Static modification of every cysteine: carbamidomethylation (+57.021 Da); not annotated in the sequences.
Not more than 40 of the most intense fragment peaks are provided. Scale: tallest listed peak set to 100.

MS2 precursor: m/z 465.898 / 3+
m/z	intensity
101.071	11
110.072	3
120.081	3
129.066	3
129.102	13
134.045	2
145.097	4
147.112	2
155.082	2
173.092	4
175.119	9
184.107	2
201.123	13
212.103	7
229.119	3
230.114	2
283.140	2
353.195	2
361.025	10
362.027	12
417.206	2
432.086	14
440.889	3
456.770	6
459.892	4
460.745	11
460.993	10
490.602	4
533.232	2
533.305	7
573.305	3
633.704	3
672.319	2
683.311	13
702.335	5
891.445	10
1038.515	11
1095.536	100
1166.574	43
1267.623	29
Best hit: GATAGFGECITRR
ID confidence: 0.99
Modifications: only the fixed ones; Elemental formula: C57H94N20O19S; Monoisotopic mass: 1394.6725 Da; Share of listed intensity explained: 63%; Backbone bonds with an ion: 7 of 12; Species: Escherichia coli; Order taken from the database: G1-A2, G7-E8, C9-R12
Annotation: y(9) (1095.536), y(10) (1166.574), y(11) (1267.623), y(8) (1038.515), a(2) (101.071), y(7) (891.445), y(1) (175.119), b(3)-H2O (212.103), internal AT-CO (145.097), p-H2O³⁺ (459.892), internal AT (173.092), b(2) (129.066), imm F (120.081), b(3) (230.114), y(5)²⁺ (353.195), b(4)-H2O (283.140), internal AT-H2O (155.082)

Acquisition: The sample comes from Escherichia coli. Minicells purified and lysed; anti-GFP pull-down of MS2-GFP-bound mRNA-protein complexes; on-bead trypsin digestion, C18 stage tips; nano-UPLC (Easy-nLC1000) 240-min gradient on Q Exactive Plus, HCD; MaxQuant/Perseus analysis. Sample conditions: strain: chi1488 (minicell-producing); material: minicells (cell poles); extract: anti-GFP pull-down of MS2-GFP-bound RNA, on-bead tryptic digest. The digesting enzyme was trypsin. Tandem mass spectra were obtained on Q Exactive Plus. Where isotope peaks gave a fragment's charge, it was converted to its singly charged m/z.